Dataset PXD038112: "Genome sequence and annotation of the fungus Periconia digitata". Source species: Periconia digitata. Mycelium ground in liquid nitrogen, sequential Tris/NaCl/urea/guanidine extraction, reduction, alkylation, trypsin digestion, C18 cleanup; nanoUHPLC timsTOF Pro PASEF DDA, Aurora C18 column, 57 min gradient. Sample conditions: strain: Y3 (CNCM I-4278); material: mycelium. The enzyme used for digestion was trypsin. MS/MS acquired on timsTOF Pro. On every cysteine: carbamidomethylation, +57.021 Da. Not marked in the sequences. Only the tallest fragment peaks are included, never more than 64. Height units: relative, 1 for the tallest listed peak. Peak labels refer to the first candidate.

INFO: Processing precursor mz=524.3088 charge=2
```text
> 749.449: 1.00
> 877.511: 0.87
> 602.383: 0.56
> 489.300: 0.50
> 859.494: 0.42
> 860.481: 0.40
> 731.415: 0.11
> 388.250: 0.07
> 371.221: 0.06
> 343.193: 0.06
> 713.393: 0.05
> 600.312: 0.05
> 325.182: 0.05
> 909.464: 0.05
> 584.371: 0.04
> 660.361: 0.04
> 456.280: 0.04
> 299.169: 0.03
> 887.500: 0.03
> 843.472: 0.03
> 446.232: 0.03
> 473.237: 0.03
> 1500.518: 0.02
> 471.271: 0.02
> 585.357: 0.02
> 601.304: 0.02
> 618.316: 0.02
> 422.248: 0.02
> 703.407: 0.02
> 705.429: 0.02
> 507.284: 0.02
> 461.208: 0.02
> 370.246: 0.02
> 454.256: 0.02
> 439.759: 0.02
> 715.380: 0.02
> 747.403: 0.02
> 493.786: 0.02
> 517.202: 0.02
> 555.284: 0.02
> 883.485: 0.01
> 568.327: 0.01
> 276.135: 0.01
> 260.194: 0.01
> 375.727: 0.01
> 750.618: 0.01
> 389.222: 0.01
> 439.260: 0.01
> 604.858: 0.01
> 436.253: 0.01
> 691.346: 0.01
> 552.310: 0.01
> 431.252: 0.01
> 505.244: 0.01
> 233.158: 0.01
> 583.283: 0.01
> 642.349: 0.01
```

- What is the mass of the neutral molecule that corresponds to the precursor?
  With 1.00728 as the proton mass, (m/z − 1.00728) × 2 = 1046.603 Da.

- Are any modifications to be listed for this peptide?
  No, nothing to report.

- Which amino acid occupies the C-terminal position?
  Lysine, written K.

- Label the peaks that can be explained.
  260.194: y_2 +LK; 388.250: y_3 +Q; 489.300: y_4 +T; 602.383: y_5 +I; 749.449: y_6 +F; 877.511: y_7 +Q; 439.260: y_7++; 299.169: b_3 +AVQ; 446.232: b_4 +F; 660.361: b_6 +IT; 371.221: y_3-NH3; 584.371: y_5-H2O; 585.357: y_5-NH3; 859.494: y_7-H2O; 860.481: y_7-NH3; 642.349: b_6-H2O; 883.485: b_8-H2O; 325.182: int ITQ-H2O; 343.193: int ITQ; 456.280: int ITQL

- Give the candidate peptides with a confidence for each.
  1. AVQFITQLK, 0.99

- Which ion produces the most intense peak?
  m/z 749.449 is y_6: the last 6 residues (FITQLK), charge 1+.

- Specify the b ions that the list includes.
  b3, b4 and b6.